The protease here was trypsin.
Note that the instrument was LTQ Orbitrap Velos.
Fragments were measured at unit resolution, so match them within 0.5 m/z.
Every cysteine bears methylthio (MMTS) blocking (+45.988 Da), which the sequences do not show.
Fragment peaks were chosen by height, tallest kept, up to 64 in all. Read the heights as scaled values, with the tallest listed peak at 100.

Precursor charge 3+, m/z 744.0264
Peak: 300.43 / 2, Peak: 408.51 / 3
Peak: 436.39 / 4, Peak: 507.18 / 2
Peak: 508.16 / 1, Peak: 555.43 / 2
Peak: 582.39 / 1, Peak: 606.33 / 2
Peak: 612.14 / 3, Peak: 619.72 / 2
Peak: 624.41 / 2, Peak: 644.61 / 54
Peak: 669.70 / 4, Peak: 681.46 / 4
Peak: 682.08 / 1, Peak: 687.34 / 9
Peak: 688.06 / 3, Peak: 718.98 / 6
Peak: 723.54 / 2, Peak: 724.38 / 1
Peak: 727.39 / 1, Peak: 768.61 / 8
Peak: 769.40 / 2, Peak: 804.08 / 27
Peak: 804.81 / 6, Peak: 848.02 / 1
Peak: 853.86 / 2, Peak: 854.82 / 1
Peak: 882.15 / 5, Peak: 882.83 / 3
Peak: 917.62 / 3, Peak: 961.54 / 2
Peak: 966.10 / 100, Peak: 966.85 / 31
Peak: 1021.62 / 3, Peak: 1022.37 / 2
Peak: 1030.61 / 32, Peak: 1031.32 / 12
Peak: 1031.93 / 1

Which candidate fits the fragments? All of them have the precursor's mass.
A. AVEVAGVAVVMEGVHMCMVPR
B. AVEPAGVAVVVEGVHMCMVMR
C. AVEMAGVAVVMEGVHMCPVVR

Candidate B. Per candidate, the matched b and y ions number 4 for A, 15 for B and 4 for C.

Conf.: 99%
Marked peaks: 612.14 y(17)+++; 619.72 y(10)++; 624.41 b(7); 644.61 y(18)+++; 669.70 y(11)++; 687.34 y(19)+++; 718.98 y(12)++; 768.61 y(13)++; 804.08 y(14)++; 882.15 y(16)++; 917.62 y(17)++; 966.10 y(18)++; 1021.62 y(19)-H2O++; 1030.61 y(19)++